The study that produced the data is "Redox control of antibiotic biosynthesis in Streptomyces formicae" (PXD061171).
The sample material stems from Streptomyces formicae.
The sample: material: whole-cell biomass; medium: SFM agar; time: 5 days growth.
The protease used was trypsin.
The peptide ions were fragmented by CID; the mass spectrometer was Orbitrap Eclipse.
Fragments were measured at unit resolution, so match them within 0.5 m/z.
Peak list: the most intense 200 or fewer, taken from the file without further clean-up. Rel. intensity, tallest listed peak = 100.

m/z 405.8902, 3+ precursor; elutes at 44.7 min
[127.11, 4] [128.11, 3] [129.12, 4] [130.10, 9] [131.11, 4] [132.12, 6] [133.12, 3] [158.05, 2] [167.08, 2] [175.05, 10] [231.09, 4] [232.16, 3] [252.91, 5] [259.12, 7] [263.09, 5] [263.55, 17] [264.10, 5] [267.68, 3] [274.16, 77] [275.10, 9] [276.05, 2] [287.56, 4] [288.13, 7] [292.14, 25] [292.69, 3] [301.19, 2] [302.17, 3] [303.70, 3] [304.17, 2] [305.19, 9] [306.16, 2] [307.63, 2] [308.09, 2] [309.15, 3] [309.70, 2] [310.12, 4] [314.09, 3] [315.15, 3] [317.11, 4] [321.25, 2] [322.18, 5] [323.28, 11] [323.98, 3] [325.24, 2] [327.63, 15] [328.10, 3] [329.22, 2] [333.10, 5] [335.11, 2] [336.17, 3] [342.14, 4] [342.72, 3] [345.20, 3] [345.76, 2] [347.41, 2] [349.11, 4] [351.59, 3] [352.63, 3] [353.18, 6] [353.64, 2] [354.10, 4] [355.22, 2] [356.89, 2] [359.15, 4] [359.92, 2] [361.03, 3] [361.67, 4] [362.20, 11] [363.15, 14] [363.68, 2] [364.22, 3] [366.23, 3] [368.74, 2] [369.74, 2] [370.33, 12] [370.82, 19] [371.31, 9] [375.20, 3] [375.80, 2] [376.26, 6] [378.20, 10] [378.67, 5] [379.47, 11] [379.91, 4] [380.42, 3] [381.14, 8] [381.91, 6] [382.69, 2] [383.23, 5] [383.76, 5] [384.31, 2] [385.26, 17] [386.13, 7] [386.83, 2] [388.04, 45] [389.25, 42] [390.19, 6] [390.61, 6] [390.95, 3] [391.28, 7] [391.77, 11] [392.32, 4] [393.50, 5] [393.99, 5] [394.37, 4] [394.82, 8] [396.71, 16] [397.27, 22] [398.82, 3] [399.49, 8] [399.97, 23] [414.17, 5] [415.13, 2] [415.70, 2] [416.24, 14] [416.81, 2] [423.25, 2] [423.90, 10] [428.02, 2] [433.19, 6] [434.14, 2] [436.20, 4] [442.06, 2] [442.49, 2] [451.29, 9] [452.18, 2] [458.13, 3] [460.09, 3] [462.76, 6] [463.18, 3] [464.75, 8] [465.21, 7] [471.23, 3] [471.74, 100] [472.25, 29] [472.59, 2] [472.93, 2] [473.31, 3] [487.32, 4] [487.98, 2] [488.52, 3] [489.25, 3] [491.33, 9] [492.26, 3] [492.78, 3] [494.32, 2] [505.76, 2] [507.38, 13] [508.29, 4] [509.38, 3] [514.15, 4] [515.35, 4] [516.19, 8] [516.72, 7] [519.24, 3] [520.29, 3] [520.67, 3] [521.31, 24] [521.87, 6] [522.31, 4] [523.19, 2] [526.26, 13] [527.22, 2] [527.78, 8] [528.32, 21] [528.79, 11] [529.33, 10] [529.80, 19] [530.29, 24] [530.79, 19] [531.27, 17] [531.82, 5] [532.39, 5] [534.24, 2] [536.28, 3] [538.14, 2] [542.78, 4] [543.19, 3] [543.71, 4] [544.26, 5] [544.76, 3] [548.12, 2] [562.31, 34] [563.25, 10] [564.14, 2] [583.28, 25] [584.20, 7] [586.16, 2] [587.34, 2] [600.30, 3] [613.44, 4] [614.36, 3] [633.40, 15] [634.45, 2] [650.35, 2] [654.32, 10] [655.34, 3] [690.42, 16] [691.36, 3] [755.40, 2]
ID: (+304.21)-WAAGHDVR
Chance of being right: 99%
Mods: a TMTpro tag on the N-terminus
Bond coverage: 7 of 7
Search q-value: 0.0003
Explained peaks: 175.05 (y1) | 263.55 (y4^2+) | 274.16 (y2) | 292.14 (y5^2+) | 327.63 (y6^2+) | 363.15 (y7^2+) | 389.25 (y3) | 390.19 (y3 iso1) | 399.97 (precursor-18^3+) | 471.74 (b6^2+) | 491.33 (b1) | 492.26 (b1 iso1) | 521.31 (b7^2+) | 526.26 (y4) | 527.22 (y4 iso1) | 562.31 (b2) | 563.25 (b2 iso1) | 583.28 (y5) | 584.20 (y5 iso1) | 633.40 (b3) | 634.45 (b3 iso1) | 654.32 (y6) | 655.34 (y6 iso1) | 690.42 (b4) | 691.36 (b4 iso1)